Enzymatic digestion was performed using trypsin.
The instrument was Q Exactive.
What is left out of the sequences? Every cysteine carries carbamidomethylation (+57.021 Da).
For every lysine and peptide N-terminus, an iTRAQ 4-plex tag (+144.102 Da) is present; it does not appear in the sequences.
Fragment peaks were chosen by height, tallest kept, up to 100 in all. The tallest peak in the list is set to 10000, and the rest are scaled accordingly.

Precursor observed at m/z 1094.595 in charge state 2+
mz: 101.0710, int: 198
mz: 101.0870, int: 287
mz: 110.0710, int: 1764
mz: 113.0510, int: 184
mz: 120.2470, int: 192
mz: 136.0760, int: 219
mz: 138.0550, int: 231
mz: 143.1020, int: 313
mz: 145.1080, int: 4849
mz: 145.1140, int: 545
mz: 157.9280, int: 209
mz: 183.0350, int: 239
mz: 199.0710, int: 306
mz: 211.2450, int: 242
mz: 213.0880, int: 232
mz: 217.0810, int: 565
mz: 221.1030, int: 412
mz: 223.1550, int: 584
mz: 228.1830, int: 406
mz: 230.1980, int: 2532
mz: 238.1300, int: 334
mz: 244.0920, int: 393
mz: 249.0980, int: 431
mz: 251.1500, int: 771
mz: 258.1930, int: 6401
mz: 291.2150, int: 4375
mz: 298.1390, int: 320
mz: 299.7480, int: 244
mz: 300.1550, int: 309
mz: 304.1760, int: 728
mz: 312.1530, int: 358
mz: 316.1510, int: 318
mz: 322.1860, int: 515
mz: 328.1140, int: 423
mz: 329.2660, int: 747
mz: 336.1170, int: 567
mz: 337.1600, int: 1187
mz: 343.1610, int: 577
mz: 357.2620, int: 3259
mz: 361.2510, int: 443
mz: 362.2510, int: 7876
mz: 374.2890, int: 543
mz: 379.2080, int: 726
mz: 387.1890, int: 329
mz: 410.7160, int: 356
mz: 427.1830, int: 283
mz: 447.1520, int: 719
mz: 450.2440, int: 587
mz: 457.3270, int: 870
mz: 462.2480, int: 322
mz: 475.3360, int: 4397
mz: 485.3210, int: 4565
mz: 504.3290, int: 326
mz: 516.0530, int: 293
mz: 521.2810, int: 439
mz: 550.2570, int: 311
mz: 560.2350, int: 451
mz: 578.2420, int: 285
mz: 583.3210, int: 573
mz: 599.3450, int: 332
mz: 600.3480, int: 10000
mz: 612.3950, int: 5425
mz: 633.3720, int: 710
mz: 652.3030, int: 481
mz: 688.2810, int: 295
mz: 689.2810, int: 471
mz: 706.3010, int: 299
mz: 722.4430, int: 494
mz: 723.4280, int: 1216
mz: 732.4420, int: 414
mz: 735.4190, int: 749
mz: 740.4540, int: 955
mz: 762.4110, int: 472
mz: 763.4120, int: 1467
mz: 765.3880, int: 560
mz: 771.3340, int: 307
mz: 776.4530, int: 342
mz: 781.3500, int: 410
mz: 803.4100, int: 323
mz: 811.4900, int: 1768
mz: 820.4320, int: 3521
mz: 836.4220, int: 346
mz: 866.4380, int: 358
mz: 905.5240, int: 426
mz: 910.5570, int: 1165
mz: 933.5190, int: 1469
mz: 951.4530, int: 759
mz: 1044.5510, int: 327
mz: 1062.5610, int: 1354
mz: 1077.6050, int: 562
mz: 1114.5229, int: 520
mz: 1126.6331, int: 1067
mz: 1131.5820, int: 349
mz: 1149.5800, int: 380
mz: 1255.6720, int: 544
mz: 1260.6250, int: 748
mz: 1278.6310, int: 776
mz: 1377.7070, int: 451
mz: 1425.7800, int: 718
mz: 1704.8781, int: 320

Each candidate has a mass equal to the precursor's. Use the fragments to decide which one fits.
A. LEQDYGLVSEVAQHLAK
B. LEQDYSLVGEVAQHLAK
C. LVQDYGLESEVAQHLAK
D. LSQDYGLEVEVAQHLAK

C; LVQDYGLESEVAQHLAK. Matched b and y ions stand at 13 for A, 11 for B, 21 for C and 11 for D.

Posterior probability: 99%
What each peak is:
ion	m/z
b4	600.35
y2	362.25
b1	258.19
y4	612.40
intact tag	145.11
b3	485.32
y3	475.34
y1	291.22
b6	820.43
b2	357.26
a1	230.20
y6	811.49
H immonium	110.07
b7	933.52
b5	763.41
b8	1062.56
y5-NH3	723.43
int AQH	337.16
y7	910.56
y9	1126.63
y5	740.45
a3	457.33
b10	1278.63
int HL	251.15
a5	735.42
b10-H2O	1260.63
a2	329.27
int QHL	379.21
y12	1425.78
int AQHL	450.24
int HL-CO	223.16
int VQD	343.16
b4-NH3	583.32
int DYG	336.12
int ES	217.08
y10	1255.67
int HLA	322.19
b11	1377.71
a7	905.52
int QD	244.09
b9	1149.58
b9-H2O	1131.58
int GLES	387.19
b8-H2O	1044.55
b6-NH3	803.41
int SEV-H2O	298.14
int SEV	316.15
int GLE	300.16
int ES-H2O	199.07
Y immonium	136.08
Q immonium	101.07